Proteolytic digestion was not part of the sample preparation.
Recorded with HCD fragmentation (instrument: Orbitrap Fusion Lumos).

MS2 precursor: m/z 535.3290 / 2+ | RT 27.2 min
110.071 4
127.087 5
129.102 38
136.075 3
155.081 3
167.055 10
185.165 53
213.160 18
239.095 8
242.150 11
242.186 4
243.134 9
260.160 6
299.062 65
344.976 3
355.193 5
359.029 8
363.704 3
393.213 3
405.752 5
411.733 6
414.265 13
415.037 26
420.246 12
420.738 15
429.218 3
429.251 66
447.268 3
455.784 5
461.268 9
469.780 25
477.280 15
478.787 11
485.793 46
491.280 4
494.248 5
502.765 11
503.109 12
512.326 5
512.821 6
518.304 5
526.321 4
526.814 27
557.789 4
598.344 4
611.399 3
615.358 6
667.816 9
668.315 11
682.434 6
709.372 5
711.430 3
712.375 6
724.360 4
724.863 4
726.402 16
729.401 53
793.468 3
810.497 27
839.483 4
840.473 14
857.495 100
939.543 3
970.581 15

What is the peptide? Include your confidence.
VLKNRAQQL (0.99)

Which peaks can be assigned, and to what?
185.17  a2
213.16  b2
242.15  y2-H2O
242.19  internal LK
243.13  y2-NH3
260.16  y2
405.75  b7++
420.74  y7-NH3++
429.25  y7++
461.27  b8-NH3++
469.78  b8++
477.28  y8-NH3++
485.79  y8++
526.32  parent-H2O++
526.81  parent-NH3++
611.40  b5
615.36  y5
682.43  b6
712.38  y6-NH3
729.40  y6
793.47  b7-NH3
810.50  b7
840.47  y7-NH3
857.50  y7
970.58  y8